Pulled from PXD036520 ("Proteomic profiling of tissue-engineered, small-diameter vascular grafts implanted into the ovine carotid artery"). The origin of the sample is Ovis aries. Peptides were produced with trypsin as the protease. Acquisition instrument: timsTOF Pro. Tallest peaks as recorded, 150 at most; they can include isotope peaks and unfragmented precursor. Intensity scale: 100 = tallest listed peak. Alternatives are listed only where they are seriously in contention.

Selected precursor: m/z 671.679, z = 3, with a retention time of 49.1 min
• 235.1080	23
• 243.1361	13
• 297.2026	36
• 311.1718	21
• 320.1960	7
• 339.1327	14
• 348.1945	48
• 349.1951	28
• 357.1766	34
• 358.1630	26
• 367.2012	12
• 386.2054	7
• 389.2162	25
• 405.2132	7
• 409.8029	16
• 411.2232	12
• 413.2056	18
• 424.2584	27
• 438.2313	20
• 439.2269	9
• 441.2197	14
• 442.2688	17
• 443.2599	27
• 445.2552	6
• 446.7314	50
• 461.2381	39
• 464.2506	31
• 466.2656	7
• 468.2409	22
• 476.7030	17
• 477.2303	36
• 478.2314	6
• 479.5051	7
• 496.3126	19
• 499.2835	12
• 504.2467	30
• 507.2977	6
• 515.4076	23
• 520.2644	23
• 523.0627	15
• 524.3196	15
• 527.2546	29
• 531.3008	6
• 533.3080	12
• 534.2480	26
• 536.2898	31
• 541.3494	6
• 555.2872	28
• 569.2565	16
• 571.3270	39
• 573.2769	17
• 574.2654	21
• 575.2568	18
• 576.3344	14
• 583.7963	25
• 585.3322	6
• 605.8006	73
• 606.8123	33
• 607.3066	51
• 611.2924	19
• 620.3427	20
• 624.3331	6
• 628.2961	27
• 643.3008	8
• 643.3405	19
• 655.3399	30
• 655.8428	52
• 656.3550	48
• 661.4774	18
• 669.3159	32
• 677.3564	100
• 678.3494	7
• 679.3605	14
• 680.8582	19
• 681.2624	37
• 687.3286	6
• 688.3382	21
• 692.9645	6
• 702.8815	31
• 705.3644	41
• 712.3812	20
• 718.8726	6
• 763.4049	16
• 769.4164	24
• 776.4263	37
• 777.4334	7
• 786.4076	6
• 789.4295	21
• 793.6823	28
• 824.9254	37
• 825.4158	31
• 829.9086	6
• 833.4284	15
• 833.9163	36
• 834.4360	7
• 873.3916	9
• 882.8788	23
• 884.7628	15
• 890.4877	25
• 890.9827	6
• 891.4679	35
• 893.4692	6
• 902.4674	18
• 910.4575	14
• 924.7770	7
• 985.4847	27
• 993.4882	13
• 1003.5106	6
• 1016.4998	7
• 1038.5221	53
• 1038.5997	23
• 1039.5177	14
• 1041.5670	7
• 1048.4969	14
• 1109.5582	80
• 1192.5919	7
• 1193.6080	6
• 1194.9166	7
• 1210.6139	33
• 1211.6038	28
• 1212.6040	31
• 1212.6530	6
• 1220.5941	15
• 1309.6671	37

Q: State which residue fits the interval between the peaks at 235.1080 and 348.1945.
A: The match is leucine or isoleucine (L/I): gap 113.0865, residue mass 113.0841.

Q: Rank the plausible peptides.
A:
  SFLENLVTAFDVGSEKTR	almost certain

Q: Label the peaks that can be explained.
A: 235.1080 -> b2, 320.1960 -> a3, 348.1945 -> b3, 357.1766 -> internal LEN, 477.2303 -> b4, 478.2314 -> b4 isotope, 504.2467 -> internal FLEN, 533.3080 -> y4, 555.2872 -> y10(2+), 573.2769 -> b5-H2O, 605.8006 -> y11(2+), 620.3427 -> y5, 655.3399 -> y12(2+), 677.3564 -> y6, 687.3286 -> b6-NH3, 702.8815 -> y13-H2O(2+), 776.4263 -> y7, 777.4334 -> y7 isotope, 786.4076 -> b7-NH3, 824.9254 -> y15-NH3(2+), 833.4284 -> y15(2+), 891.4679 -> y8, 1038.5221 -> y9, 1039.5177 -> y9 isotope, 1109.5582 -> y10, 1192.5919 -> y11-H2O, 1210.6139 -> y11, 1220.5941 -> b11-NH3, 1309.6671 -> y12

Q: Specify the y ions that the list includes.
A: y4, y5, y6, y7, y8, y9, y10, y11, y12 and y15.